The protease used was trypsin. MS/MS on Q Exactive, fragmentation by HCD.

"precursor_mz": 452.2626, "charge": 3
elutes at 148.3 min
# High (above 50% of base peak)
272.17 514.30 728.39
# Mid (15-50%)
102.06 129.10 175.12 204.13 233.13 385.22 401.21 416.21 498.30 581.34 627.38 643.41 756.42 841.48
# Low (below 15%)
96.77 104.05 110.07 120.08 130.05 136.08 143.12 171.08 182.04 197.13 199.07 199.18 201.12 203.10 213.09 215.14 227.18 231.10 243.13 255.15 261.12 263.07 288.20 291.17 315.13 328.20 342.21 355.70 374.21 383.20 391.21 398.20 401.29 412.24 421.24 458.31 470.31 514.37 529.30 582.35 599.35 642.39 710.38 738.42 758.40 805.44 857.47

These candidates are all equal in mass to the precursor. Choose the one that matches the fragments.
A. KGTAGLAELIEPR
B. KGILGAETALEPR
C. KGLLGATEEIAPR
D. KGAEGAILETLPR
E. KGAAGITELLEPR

Answer: E, KGAAGITELLEPR. Matched b and y ions: 10 for A, 6 for B, 2 for C, 2 for D and 14 for E.

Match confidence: 99%
Annotated peaks:
y1	175.12
y2	272.17
y3	401.21
y4	514.30
y5	627.38
y6	756.42
y7	857.47
b4	328.20
b5	385.22
b6	498.30
b7	599.35
b8	728.39
b9	841.48
b9^2+	421.24
y2-NH3	255.15
y3-H2O	383.20
y6-H2O	738.42
b7-H2O	581.34
b7-H2O^2+	291.17
b8-H2O	710.38
b8-H2O^2+	355.70
b9-H2O^2+	412.24
a6	470.31
int(IT-H2O)	197.13
int(LL-CO)	199.18
int(TE-CO)	203.10
int(TE-H2O)	213.09
int(IT)	215.14
int(LL)	227.18
int(TE)	231.10
int(EL)	243.13
imm(E)	102.06